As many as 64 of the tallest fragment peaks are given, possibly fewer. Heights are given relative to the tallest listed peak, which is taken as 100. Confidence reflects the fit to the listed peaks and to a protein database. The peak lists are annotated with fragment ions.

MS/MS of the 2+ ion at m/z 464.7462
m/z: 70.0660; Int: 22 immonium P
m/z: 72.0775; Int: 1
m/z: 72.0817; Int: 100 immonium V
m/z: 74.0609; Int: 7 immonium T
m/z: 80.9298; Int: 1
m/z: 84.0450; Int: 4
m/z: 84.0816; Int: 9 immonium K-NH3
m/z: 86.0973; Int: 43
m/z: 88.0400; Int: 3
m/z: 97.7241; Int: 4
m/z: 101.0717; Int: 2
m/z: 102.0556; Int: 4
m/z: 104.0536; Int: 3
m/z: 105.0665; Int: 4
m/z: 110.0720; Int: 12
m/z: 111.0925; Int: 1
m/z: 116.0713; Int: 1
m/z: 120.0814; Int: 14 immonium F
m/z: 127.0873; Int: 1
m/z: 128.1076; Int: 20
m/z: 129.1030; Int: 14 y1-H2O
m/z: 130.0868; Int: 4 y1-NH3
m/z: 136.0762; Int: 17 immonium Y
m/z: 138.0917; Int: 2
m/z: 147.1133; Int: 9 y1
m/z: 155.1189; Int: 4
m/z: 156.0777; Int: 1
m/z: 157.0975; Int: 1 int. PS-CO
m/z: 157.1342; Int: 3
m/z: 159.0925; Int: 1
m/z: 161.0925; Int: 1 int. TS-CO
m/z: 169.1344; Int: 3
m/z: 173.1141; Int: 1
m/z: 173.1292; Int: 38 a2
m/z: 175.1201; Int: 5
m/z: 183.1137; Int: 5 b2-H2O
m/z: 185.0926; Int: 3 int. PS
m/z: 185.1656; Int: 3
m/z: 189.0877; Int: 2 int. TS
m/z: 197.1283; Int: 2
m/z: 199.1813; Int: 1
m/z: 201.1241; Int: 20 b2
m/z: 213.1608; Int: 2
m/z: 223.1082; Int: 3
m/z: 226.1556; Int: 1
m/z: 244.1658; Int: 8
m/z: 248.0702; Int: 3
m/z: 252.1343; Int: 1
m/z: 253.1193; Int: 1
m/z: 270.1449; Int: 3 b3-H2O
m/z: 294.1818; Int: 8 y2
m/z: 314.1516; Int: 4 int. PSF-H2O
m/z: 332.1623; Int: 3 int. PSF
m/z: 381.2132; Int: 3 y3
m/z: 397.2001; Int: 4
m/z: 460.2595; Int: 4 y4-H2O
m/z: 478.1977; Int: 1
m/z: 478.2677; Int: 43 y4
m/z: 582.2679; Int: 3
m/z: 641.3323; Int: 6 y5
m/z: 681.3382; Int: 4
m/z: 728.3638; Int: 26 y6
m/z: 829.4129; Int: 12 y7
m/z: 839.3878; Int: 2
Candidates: {"VTSYPSFK": "99%"}
Modified residues: none
Precursor error: +8.2 ppm
Bonds covered: 7 of 7
Neutral mass: 927.478 Da

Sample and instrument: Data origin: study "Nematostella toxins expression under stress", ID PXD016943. The sample analysed here came from Nematostella vectensis. The sample: material: whole polyps (3 females pooled); strain: North Carolina population; treatment: control (20 °C, normal conditions). The peptides result from digestion with trypsin. Data were collected with HCD fragmentation on Q Exactive.